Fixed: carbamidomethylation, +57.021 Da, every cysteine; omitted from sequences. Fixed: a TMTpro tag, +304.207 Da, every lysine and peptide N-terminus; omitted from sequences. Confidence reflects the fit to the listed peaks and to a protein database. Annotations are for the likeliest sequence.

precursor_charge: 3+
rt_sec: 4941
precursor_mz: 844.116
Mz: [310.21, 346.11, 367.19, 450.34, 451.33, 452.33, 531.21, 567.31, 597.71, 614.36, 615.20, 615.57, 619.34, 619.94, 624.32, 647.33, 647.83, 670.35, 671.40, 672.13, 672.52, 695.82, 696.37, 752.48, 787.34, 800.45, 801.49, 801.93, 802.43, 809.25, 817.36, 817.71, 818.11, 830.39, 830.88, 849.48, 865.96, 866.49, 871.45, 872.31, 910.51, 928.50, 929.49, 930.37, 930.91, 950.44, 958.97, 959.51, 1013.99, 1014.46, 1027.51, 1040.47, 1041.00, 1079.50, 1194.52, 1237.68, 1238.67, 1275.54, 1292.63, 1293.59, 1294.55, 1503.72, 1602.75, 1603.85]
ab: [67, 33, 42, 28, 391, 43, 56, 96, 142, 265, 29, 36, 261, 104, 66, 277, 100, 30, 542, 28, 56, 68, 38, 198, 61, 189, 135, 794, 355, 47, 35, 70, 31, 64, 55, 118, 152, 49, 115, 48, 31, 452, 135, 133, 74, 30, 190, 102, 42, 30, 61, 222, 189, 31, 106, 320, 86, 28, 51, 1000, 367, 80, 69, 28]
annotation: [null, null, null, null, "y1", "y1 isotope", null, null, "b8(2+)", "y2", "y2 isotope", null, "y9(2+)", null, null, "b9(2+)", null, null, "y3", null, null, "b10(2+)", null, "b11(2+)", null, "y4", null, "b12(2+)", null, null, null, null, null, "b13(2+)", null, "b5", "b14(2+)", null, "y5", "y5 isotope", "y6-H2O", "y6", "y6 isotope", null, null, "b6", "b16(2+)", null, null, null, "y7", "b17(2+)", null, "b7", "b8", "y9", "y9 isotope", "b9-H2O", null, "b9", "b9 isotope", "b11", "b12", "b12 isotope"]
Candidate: VADCVTEDVPLVGAEGYK (99%)
PTMs: only the fixed ones
Formula: C99[13C]14H182N22[15N]4O36S
Monoisotopic mass: 2529.3282 Da
Bond coverage: 13 of 17
Source protein: glycerol-3-phosphate dehydrogenase (KY5_4861, A0A291QDU9)
Neutral mass: 2529.326 Da
Stretches of unproven order: V1-V5

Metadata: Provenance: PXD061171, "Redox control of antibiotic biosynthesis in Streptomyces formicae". The sample was sourced from Streptomyces formicae. The sample: material: whole-cell biomass; medium: SFM agar; time: 5 days growth. Proteolysis was carried out with trypsin. Spectra were recorded on Orbitrap Eclipse using CID fragmentation. Fragment masses are of low resolution, good to about 0.5 m/z.